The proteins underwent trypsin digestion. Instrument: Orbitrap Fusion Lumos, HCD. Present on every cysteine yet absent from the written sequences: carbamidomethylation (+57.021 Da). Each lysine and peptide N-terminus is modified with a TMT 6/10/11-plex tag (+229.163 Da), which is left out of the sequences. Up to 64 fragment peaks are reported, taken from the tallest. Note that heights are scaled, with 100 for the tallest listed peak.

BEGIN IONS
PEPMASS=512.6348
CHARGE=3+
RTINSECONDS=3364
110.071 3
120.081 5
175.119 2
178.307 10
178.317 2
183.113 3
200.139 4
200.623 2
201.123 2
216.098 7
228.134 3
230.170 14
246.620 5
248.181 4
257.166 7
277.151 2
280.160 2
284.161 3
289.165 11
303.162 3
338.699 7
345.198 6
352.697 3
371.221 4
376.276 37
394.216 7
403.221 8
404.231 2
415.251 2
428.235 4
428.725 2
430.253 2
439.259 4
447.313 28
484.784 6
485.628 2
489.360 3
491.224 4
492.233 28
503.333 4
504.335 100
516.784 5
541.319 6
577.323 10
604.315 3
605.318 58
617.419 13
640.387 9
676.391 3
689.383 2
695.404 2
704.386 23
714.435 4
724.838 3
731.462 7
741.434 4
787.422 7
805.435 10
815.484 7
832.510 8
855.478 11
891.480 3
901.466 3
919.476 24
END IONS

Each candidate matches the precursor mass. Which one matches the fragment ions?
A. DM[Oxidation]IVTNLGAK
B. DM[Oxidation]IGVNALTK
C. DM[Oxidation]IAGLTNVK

Choose A, DM[Oxidation]IVTNLGAK. Totals of matched b and y ions: 12 for A, 4 for B and 4 for C.

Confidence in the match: very strong, 99%
Labelled peaks:
- internal-VT-H2O, 183.113
- internal-NL-CO, 200.139
- internal-VT, 201.123
- internal-TN, 216.098
- internal-NL, 228.134
- tag ion, 230.170
- b1, 345.198
- y1, 376.276
- b2-CH4SO, 428.235
- y2, 447.313
- b2, 492.233
- y3, 504.335
- b3-CH4SO, 541.319
- a3, 577.323
- b3, 605.318
- y4, 617.419
- b4-CH4SO, 640.387
- a4, 676.391
- b4, 704.386
- y5-NH3, 714.435
- y5, 731.462
- b5-CH4SO, 741.434
- b5-H2O, 787.422
- b5, 805.435
- y6-NH3, 815.484
- y6, 832.510
- b6-CH4SO, 855.478
- a6, 891.480
- b6-H2O, 901.466
- b6, 919.476